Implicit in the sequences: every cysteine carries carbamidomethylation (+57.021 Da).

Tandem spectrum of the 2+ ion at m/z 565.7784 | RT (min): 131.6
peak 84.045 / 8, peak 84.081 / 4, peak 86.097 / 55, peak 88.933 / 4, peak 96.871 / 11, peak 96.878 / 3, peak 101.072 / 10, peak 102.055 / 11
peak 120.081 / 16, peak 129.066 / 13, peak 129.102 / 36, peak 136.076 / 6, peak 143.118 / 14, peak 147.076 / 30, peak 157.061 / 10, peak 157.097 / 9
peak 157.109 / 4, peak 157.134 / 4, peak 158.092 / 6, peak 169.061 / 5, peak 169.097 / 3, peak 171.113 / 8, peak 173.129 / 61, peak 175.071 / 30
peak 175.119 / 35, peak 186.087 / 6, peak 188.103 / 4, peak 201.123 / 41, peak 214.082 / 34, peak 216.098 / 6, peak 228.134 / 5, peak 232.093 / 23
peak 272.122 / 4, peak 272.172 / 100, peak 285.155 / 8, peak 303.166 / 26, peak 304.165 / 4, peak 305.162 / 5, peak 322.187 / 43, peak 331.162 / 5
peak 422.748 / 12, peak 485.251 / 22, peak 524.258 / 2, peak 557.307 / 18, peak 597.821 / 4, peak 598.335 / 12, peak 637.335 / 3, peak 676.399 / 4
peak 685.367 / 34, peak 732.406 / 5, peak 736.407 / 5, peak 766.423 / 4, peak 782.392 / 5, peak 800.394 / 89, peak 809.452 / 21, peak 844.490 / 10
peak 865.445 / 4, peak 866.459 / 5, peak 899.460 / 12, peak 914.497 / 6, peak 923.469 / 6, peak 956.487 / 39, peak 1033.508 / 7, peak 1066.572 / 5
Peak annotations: y1 (175.12); y2 (322.19); y3 (485.25); y4 (598.34); y5 (685.37); y6 (800.39); y7 (899.46); y8 (956.49); b2 (175.07); b3 (232.09); b4 (331.16); y1-H2O (157.11); y1-NH3 (158.09); y2-NH3 (305.16); b2-H2O (157.06); b3-H2O (214.08); a2 (147.08); a4 (303.17); int. GV-CO (129.10); int. GV (157.10); int. SL-CO (173.13); int. SL (201.12); int. GVD (272.12); L/I immonium (86.10); F immonium (120.08); Y immonium (136.08)
Best match: SSGVDSLYFR
Estimated confidence: 0.99
Could also be: nothing close
PTMs: none
Chemical formula: C50H75N13O17
Calculated mass: 1129.5404 Da
Intensity explained: 66%
Cleavages seen: 8 of 9
Precursor neutral mass: 1129.542 Da

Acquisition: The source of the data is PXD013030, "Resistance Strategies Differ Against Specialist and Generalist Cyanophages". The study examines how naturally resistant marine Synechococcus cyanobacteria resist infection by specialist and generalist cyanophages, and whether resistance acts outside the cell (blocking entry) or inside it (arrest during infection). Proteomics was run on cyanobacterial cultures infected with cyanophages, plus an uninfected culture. Sample conditions: organism: Synechococcus; treatment: cyanophage infection. Proteolytic enzyme: trypsin. Fragment spectra were generated by HCD and measured on Q Exactive.